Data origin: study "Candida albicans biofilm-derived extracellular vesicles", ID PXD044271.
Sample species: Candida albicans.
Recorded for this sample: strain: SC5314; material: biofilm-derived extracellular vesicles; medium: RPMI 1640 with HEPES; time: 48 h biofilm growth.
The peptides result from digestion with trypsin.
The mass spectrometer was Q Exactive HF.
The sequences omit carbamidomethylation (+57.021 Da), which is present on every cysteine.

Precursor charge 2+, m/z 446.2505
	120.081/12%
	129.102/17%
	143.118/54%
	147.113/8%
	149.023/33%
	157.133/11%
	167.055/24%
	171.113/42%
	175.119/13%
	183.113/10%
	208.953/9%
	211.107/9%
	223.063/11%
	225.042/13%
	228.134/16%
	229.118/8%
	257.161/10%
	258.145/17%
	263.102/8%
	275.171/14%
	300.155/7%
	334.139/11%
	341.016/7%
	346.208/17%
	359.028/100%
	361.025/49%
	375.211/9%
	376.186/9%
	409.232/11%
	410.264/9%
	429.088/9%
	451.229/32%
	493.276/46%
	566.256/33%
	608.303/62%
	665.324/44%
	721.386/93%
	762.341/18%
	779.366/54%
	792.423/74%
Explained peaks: y6 721.39; y7 792.42; y5 608.30; a2 143.12; y4 493.28; b2 171.11; y1-H2O 129.10; y3 346.21; y2-NH3 258.15; y2 275.17; Imm-F 120.08; int(DFA) 334.14; y2-H2O 257.16; int(IDF) 376.19; int(DF) 263.10; y1 147.11; int(ID) 229.12; int(AID) 300.16
Putative peptide: VAIDFAQK
Reliability: 0.99
Error: +0.3 ppm | Cleavages seen: 7 of 7 | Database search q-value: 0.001 | From protein: Protein FMP52, mitochondrial (FMP52, Q5AP65) | Species: Candida albicans | Measured neutral mass: 890.486 Da | Stretches of unproven order: none